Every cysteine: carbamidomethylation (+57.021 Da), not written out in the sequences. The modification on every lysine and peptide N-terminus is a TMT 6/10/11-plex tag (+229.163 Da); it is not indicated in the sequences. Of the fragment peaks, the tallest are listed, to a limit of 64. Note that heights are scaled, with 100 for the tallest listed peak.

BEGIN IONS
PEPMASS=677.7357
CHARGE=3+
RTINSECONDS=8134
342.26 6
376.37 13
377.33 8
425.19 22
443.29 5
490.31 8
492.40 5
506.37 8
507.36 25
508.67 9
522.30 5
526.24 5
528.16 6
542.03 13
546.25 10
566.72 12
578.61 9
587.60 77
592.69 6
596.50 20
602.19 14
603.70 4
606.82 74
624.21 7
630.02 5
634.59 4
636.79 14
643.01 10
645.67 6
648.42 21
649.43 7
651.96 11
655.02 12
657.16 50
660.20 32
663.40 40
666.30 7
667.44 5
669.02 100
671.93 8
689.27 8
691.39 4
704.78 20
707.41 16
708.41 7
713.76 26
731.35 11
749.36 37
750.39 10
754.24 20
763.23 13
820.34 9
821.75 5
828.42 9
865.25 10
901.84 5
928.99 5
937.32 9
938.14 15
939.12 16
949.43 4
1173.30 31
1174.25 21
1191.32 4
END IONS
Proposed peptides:
* FKNYAELTVMK (secure)
Modified residues: only the fixed ones | Calculated monoisotopic mass: 2030.1843 Da | Precursor mass error: +0.5 ppm | Source protein: CLIP-associating protein 2 (CLASP2, O75122) | Residues: 1137-1147 | Measured neutral mass: 2030.185 Da
Fragment assignments: 376.37 is y1 | 425.19 is b3^2 | 490.31 is y2-NH3 | 506.37 is b4^2 | 507.36 is y2 | 542.03 is b5^2 | 592.69 is y8^2 | 606.82 is b6^2 | 671.93 is prec-H2O^3 | 707.41 is y4 | 708.41 is y4 13C | 713.76 is b8^2 | 754.24 is b9-H2O^2 | 763.23 is b9^2 | 828.42 is b10^2 or y10^2 | 949.43 is y6

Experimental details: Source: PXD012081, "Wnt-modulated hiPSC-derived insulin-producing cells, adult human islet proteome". Origin (species): Homo sapiens. Experimental condition: run type: fraction series; material: hiPSC-derived pancreatic endocrine cells and adult pancreatic islets (mixed in TMT pool); extract: basic pH reversed-phase peptide fraction. The proteins had been digested by trypsin. MS2 spectra: CID, acquired on Orbitrap Fusion. Fragment masses are of low resolution, good to about 0.5 m/z.